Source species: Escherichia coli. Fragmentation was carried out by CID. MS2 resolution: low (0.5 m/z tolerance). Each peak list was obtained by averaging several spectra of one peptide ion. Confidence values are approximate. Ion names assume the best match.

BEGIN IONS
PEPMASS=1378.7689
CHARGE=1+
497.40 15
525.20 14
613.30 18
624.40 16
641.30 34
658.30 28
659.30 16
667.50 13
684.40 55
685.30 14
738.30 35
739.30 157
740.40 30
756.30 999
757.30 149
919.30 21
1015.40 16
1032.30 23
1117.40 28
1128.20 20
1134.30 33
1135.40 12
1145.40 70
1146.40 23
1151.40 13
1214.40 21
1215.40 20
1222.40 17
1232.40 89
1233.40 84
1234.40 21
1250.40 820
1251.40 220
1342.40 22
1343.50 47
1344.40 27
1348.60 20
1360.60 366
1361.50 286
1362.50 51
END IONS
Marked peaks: 756.30 [b7+], 1232.40 [b11+], 739.30 [b7-NH3+], 1360.60 [precursor-H2O+], 740.40 [b7-NH3+ M+1], 757.30 [b7+ M+1], 1233.40 [b11+ M+1]
Assignment: RAQSVVDYLISK (confidence 0.99)
Modifications: none
Calculated monoisotopic mass: 1377.7616 Da
Bonds covered: 2 of 11
From protein: Outer membrane protein A (ompA, P0A910)
Taxon: Escherichia coli